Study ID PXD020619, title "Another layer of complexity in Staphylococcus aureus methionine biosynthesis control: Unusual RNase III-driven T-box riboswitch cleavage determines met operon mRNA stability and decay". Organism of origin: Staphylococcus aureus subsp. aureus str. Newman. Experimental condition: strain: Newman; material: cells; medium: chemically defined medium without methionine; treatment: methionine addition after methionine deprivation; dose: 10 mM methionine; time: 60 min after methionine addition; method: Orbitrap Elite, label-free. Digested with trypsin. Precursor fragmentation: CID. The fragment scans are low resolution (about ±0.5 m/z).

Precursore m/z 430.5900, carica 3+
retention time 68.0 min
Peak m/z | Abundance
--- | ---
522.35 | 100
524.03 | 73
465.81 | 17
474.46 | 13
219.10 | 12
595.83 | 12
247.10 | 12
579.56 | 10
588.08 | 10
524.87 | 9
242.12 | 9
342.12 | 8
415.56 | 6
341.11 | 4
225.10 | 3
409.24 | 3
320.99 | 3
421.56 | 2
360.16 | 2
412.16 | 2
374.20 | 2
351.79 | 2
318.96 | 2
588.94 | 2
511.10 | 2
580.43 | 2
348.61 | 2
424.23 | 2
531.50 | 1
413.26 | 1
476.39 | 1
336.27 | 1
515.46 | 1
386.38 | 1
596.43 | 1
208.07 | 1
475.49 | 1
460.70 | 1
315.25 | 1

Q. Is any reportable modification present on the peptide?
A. No, nothing to report.

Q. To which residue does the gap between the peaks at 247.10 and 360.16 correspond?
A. They sit 113.06 apart, and that matches leucine or isoleucine (L/I) (residue mass 113.08).

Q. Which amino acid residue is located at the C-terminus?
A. Arginine (R).

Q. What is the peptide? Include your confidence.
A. VFIIDSQALKR
Confidence: near certain, 99%

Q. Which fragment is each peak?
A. 219.10 -> a2; 247.10 -> b2; 342.12 -> b3-H2O; 351.79 -> y6^2+; 360.16 -> b3; 409.24 -> y7^2+; 465.81 -> y8^2+; 522.35 -> y9^2+; 588.08 -> b5; 588.94 -> b5 isotope; 595.83 -> y10^2+